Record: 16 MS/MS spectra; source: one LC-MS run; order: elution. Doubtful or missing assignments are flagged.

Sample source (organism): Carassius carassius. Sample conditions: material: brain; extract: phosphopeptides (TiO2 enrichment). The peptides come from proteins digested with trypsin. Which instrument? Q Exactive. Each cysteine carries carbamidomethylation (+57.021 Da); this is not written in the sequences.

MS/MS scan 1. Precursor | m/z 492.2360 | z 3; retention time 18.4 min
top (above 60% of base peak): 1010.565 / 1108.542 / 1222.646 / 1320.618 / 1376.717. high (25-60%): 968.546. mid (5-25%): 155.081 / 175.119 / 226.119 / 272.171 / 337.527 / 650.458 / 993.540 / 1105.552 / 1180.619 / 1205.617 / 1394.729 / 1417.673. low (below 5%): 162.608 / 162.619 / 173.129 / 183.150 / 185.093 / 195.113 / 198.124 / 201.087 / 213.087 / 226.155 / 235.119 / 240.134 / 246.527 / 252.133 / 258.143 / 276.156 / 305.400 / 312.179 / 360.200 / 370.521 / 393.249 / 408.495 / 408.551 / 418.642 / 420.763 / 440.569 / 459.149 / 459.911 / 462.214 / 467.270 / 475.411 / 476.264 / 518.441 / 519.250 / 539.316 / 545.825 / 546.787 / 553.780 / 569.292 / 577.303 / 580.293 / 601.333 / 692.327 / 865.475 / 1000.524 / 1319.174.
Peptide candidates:
- GPPDPYRRPS[Phospho]PR [favoured]
Observed mass: 1473.686 Da
Peak identities: y10-H3PO4 1222.646, y8 1108.542, y10 1320.618, y8-H3PO4 1010.565, b10-H3PO4 1105.552, y2 272.171, b2 155.081, y11 1417.673, y1 175.119, y5 692.327, internal PD-CO 185.093, internal PP 195.113, internal PD 213.087, b3 252.133

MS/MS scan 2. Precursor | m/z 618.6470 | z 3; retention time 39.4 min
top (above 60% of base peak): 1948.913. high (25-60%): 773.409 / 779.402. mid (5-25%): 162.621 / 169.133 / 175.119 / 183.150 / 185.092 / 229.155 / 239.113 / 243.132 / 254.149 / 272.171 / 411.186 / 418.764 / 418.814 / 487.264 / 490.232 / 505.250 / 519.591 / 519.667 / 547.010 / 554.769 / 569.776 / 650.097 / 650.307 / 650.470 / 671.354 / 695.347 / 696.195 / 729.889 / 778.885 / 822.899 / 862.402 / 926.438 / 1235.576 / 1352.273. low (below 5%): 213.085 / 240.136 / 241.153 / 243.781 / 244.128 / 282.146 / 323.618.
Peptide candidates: no peptide assigned
Observed mass: 1852.919 Da

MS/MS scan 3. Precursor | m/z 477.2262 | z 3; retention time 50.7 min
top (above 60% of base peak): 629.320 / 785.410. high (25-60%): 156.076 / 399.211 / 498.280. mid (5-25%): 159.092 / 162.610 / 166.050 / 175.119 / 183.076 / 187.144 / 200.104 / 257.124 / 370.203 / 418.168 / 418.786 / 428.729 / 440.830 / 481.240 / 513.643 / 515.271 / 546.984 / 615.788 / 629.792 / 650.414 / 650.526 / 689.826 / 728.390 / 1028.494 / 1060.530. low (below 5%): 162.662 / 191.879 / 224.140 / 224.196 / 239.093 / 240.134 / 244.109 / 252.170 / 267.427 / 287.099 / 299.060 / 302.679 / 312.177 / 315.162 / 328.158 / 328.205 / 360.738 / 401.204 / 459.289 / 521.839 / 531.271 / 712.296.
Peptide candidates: no peptide assigned
Observed mass: 1428.657 Da

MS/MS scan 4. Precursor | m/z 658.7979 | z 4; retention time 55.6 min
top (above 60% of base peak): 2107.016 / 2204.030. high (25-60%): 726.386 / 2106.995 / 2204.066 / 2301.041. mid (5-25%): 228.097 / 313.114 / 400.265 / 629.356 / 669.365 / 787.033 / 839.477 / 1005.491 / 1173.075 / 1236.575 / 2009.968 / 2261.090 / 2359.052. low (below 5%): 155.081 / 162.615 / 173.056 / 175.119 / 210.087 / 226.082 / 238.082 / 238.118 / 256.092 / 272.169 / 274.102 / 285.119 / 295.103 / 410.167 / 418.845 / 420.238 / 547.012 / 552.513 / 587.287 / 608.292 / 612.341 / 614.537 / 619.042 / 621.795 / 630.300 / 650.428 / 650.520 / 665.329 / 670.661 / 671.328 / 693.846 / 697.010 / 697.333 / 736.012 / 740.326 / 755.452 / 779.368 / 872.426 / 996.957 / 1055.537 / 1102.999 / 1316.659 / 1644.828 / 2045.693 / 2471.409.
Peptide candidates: not identified
Observed mass: 2631.162 Da

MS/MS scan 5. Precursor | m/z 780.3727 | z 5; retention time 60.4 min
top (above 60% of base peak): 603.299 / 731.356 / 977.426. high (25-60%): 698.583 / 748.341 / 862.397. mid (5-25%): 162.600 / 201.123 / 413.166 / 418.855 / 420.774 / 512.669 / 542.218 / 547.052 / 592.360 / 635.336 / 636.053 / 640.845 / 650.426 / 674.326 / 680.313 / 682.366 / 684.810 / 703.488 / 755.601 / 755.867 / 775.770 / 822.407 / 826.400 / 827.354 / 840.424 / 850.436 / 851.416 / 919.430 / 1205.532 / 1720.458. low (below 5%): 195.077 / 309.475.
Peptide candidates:
- QESGSAGNIKPSGGQDPSKKDVPAEDIDIDMGAPETEK [uncertain]
Observed mass: 3896.827 Da
Peak identities: y9 977.426, y7 731.356, y5 603.299, y8 862.397, b16-H2O++ 748.341, y11 1205.532, y6 674.326, b25+++ 822.407, b9-NH3 827.354, internal PAED 413.166, b6-H2O 542.218

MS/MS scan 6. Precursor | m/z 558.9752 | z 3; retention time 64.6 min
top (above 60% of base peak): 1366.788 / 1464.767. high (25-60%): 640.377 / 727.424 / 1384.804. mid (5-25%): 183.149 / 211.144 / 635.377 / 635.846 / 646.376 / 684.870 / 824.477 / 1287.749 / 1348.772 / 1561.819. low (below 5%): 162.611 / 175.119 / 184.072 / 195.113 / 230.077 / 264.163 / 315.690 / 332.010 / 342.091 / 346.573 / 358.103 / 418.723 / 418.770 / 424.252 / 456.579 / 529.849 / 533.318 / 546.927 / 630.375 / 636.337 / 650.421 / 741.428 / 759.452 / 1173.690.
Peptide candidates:
- IPPPPRPVT[Phospho]PPLASR [favoured]
Observed mass: 1673.904 Da
Peak identities: y13-H3PO4 1366.788, y13 1464.767, y6 640.377, y14 1561.819, y12-H3PO4++ 635.377, a2 183.149, b2 211.144, internal PP 195.113, y1 175.119, y12+++ 456.579

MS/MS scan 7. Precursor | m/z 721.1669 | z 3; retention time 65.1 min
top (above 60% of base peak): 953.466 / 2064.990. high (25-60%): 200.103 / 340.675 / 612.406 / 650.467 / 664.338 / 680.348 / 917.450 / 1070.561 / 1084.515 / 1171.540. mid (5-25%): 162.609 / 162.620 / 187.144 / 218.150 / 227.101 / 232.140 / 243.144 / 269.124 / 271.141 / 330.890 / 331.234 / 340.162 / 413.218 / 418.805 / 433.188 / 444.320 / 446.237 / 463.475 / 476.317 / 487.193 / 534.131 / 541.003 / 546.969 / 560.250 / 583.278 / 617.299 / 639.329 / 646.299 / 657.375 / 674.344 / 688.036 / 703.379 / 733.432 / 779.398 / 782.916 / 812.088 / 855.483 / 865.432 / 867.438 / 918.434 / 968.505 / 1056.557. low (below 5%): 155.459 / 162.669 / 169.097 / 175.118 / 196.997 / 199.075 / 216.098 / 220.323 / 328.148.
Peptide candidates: unknown
Observed mass: 2160.479 Da

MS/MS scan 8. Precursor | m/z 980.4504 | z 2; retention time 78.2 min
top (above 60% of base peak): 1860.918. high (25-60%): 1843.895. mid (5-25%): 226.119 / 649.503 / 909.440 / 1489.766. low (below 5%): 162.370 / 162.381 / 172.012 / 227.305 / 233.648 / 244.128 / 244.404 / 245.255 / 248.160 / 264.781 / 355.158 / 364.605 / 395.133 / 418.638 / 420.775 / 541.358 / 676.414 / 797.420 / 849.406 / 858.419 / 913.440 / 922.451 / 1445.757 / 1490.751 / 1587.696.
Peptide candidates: no confident match
Observed mass: 1958.886 Da

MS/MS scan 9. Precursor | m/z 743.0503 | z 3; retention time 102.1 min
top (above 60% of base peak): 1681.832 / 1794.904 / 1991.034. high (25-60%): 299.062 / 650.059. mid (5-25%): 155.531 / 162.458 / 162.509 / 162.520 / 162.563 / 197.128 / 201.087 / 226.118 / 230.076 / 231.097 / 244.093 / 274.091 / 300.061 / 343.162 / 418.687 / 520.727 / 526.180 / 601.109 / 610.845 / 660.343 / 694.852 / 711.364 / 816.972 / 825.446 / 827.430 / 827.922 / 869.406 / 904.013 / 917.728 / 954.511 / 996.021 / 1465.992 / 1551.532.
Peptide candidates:
- GVYILDCWSDVFIWIGRK [outside chance]
Observed mass: 2226.129 Da
Peak identities: y13 1681.832, y14 1794.904, y15++ 954.511, y10++ 610.845

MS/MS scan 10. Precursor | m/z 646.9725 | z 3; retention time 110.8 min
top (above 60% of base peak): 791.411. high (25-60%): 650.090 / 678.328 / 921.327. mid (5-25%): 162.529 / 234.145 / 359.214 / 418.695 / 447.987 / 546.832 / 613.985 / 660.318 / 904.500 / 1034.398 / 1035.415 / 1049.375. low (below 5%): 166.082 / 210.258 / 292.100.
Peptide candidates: no peptide assigned
Observed mass: 1937.896 Da

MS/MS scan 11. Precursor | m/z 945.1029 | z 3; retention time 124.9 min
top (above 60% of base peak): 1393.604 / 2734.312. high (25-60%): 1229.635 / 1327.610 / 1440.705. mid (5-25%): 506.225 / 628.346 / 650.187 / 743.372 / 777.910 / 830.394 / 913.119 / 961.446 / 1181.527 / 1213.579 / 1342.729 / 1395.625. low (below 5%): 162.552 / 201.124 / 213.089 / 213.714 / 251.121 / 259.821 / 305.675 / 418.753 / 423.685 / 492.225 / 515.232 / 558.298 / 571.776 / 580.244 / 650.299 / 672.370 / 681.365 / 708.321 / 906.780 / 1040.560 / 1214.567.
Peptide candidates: no confident match
Observed mass: 2832.287 Da

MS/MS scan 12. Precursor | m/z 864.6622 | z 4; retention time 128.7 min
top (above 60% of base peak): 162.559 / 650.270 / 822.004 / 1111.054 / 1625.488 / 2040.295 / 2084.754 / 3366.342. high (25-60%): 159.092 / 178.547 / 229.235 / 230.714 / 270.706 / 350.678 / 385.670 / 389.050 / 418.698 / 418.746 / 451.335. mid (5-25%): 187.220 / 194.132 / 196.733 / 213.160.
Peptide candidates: unassigned
Observed mass: 3454.620 Da

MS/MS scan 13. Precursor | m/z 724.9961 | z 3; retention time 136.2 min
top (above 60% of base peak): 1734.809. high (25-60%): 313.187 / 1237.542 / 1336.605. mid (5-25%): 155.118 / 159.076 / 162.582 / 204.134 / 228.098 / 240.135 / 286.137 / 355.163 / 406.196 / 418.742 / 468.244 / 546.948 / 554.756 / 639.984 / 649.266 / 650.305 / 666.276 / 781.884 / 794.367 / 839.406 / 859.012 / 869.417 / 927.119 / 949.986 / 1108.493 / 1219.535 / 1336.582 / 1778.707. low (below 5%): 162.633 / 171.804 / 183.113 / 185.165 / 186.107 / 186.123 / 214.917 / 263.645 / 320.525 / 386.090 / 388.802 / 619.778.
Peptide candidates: no reliable match
Observed mass: 2171.966 Da

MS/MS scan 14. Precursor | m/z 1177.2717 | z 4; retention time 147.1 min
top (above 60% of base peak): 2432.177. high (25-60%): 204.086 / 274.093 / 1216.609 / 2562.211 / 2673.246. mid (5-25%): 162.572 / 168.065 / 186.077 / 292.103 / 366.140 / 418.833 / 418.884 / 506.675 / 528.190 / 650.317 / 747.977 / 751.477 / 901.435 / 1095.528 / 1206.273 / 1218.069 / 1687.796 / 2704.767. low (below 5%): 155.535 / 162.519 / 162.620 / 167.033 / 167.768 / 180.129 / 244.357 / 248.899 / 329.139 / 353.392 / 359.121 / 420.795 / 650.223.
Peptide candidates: unidentified
Observed mass: 4705.058 Da

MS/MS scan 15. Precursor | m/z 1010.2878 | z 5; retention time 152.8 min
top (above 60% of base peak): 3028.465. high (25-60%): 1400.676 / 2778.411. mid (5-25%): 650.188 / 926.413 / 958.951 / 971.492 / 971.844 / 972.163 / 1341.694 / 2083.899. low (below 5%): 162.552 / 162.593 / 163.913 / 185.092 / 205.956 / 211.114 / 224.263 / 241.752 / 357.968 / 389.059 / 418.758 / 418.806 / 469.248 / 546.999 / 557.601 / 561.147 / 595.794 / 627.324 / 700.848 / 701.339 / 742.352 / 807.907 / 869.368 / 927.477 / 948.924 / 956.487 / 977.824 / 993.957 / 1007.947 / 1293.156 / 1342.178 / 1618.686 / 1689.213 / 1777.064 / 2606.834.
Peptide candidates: none found
Observed mass: 5046.403 Da

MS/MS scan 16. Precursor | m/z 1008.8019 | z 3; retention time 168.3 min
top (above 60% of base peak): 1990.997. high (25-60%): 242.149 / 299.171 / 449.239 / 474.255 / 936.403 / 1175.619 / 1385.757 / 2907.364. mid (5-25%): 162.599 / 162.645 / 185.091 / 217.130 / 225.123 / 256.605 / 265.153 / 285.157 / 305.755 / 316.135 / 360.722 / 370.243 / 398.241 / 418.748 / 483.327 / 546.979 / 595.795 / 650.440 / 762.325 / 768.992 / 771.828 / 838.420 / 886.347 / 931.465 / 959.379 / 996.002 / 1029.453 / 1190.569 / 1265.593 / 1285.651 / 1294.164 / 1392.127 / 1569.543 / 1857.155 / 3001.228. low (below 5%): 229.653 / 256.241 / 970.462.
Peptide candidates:
- QLGVS[Phospho]HLQWT[Phospho]AAAPGTGLHTWDRFSK [outside chance]
- QLGVS[Phospho]HLQWTAAAPGTGLHT[Phospho]WDRFSK [outside chance]
- QLGVS[Phospho]HLQWTAAAPGT[Phospho]GLHTWDRFSK [outside chance]
- QLGVSHLQWTAAAPGT[Phospho]GLHT[Phospho]WDRFSK [outside chance]
Same sequence; the site is what is uncertain.
Observed mass: 3023.384 Da
Peak identities (first sequence): b3 299.171, b2 242.149, y24++ 1392.127, b4 398.241, b13++ 762.325, a4 370.243, y6 838.420, b2-NH3 225.123